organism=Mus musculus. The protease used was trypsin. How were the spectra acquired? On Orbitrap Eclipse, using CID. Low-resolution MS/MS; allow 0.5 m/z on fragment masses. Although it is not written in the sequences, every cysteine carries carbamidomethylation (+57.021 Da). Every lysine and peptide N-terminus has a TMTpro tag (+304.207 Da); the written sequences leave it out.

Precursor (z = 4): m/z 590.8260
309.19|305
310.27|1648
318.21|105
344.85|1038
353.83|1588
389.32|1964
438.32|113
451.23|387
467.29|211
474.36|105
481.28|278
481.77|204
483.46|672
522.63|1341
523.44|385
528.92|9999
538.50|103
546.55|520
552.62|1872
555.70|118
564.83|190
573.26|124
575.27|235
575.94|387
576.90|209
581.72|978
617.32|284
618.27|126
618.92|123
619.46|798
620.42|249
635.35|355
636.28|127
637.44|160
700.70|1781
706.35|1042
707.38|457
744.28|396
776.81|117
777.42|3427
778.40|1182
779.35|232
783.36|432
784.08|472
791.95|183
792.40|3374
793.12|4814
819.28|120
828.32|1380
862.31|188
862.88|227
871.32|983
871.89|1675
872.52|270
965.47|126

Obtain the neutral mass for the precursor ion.
2359.275 Da, the result of (m/z minus 1.00728) times 4.

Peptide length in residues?
18 amino acid residues.

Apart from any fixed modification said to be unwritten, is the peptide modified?
Modifications to report: none.

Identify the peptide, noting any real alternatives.
#1 ENSAAPSPGRPQSASPAK | firm, 99%

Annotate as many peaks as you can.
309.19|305 ?
310.27|1648 y3 2+
318.21|105 ?
344.85|1038 ?
353.83|1588 y4 2+ or b4 2+
389.32|1964 y5 2+ or b5 2+
438.32|113 ?
451.23|387 y1
467.29|211 ?
474.36|105 ?
481.28|278 ?
481.77|204 ?
483.46|672 ?
522.63|1341 y2 or y13-H2O 3+
523.44|385 ?
528.92|9999 y13 3+
538.50|103 ?
546.55|520 ?
552.62|1872 y14 3+
555.70|118 ?
564.83|190 ?
573.26|124 ?
575.27|235 ?
575.94|387 ?
576.90|209 ?
581.72|978 ?
617.32|284 b3-H2O
618.27|126 b3-H2O 13C
618.92|123 ?
619.46|798 y3
620.42|249 y3 13C
635.35|355 b3
636.28|127 b3 13C
637.44|160 ?
700.70|1781 y11 2+
706.35|1042 y4 or b4
707.38|457 ?
744.28|396 ?
776.81|117 ?
777.42|3427 y5 or b5
778.40|1182 ?
779.35|232 ?
783.36|432 ?
784.08|472 ?
791.95|183 ?
792.40|3374 y13 2+ or b13 2+
793.12|4814 ?
819.28|120 ?
828.32|1380 y14 2+ or b14 2+
862.31|188 ?
862.88|227 ?
871.32|983 ?
871.89|1675 b15 2+
872.52|270 ?
965.47|126 ?